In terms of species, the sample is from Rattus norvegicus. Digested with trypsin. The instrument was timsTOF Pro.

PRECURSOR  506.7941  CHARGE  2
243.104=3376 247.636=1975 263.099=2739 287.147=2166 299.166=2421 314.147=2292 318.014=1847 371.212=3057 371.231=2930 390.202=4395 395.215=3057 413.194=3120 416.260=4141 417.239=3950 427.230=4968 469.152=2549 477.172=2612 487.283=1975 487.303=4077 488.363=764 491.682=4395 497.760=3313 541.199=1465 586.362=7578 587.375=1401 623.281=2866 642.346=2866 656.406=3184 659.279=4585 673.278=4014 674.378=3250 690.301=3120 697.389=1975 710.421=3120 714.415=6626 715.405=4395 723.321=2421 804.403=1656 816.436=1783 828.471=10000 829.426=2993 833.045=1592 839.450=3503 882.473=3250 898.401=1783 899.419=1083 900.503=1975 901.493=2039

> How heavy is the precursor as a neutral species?
1011.574 Da; that is (m/z − 1.00728) times 2.

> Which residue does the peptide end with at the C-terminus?
The residue is arginine (R).

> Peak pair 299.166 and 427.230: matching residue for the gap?
The step is 128.064; glutamine (Q) has residue mass 128.059 and matches it.

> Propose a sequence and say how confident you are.
IANQVAIQR (99%)

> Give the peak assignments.
416.26 → y3 +IQR
487.30 → y4 +A
586.36 → y5 +V
714.42 → y6 +Q
828.47 → y7 +N
299.17 → b3 +IAN
427.23 → b4 +Q
710.42 → b7 +VAI
697.39 → y6-NH3
882.47 → y8-NH3
314.15 → int ANQ